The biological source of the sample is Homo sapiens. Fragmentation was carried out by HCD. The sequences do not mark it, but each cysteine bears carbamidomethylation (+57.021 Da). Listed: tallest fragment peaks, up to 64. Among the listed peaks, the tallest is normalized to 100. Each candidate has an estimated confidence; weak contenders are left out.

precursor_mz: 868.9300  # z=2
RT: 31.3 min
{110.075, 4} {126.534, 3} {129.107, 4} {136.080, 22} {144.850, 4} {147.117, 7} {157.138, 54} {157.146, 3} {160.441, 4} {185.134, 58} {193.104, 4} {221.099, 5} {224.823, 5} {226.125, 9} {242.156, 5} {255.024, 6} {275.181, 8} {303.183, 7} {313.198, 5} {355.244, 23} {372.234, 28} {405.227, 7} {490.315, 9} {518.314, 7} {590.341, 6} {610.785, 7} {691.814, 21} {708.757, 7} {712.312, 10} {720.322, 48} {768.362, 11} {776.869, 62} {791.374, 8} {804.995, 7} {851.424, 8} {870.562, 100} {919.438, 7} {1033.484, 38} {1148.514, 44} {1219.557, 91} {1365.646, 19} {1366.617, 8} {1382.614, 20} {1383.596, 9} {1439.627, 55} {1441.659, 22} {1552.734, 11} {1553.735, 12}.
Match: ALLGYADNQCKLELQ[Deamidated] 0.65; or ALLGYADNQ[Deamidated]CKLELQ 0.25; or ALLGYADN[Deamidated]QCKLELQ 0.05
The doubt is over which residue is modified.
Protein match: Glyoxalase domain-containing protein 4 (GLOD4, Q9HC38); Protein's organism: Homo sapiens; Observed mass: 1735.845 Da
Peak labels for the leading candidate:
{110.075, 4}(n/a) {126.534, 3}(n/a) {129.107, 4}(n/a) {136.080, 22}(n/a) {144.850, 4}(n/a) {147.117, 7}(n/a) {157.138, 54}(n/a) {157.146, 3}(n/a) {160.441, 4}(n/a) {185.134, 58}(n/a) {193.104, 4}(n/a) {221.099, 5}(n/a) {224.823, 5}(n/a) {226.125, 9}(n/a) {242.156, 5}(n/a) {255.024, 6}(n/a) {275.181, 8}(n/a) {303.183, 7}(n/a) {313.198, 5}(n/a) {355.244, 23}(n/a) {372.234, 28}(n/a) {405.227, 7}(n/a) {490.315, 9}(n/a) {518.314, 7}(n/a) {590.341, 6}(n/a) {610.785, 7}(n/a) {691.814, 21}(y11++) {708.757, 7}(n/a) {712.312, 10}(n/a) {720.322, 48}(y12++) {768.362, 11}(y13-NH3++) {776.869, 62}(y13++) {791.374, 8}(n/a) {804.995, 7}(n/a) {851.424, 8}(n/a) {870.562, 100}(n/a) {919.438, 7}(y7) {1033.484, 38}(y8) {1148.514, 44}(y9) {1219.557, 91}(y10) {1365.646, 19}(n/a) {1366.617, 8}(n/a) {1382.614, 20}(y11) {1383.596, 9}(n/a) {1439.627, 55}(y12) {1441.659, 22}(n/a) {1552.734, 11}(y13) {1553.735, 12}(y13 isotope).